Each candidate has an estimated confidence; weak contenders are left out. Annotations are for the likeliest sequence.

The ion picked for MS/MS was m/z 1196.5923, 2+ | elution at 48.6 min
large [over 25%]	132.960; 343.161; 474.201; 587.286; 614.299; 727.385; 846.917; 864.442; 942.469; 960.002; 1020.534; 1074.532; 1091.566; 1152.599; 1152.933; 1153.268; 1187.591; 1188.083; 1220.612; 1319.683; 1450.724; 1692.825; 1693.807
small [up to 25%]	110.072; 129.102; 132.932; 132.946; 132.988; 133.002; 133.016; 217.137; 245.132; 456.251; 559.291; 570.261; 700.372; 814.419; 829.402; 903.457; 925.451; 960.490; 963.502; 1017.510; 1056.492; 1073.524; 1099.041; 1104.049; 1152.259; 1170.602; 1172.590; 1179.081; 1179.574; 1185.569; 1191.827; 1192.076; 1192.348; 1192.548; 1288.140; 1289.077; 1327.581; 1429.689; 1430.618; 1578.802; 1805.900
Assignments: 110.072 H immonium | 217.137 a2 | 245.132 b2 | 343.161 internal-IND | 474.201 b4 | 559.291 a5 | 570.261 b5-NH3 | 587.286 b5 | 614.299 y5 | 700.372 b6 | 727.385 y6 | 814.419 b7 | 846.917 y15^2+ | 864.442 y7 | 903.457 y16^2+ | 925.451 b8-NH3 | 942.469 b8 | 960.002 y17^2+ | 963.502 y8 | 1017.510 y18^2+ | 1020.534 y9 | 1056.492 b9-NH3 | 1073.524 b9 | 1074.532 y19^2+ | 1091.566 y10 | 1172.590 b10 | 1187.591 parent-H2O^2+ | 1188.083 parent-NH3^2+ | 1220.612 y11 | 1319.683 y12 | 1429.689 b13 | 1450.724 y13 | 1578.802 y14 | 1692.825 y15 | 1805.900 y16
Top hit: MINDLINQMVEAGVHLGH[Oxidation]QTR (prob. 99%)
Molecular formula: C100H166N32O32S2
Calculated monoisotopic mass: 2391.1787 Da
Error: -3.6 ppm
Bond coverage: 15 of 20
From protein: Small ribosomal subunit protein uS2 (rpsB, B2UPX6)
Protein positions: 1-21
Organism: Akkermansia muciniphila
Residues the ladder does not order: M1-I2, G17-R21

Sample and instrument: In terms of species, the sample is from Akkermansia muciniphila ATCC BAA-835. Sample conditions: strain: MucT (ATCC BAA-835); material: cells; medium: basal medium; treatment: vehicle control; time: 21 h. The peptides result from digestion with trypsin. Instrument used: Orbitrap Exploris 480. Fragmentation used: HCD.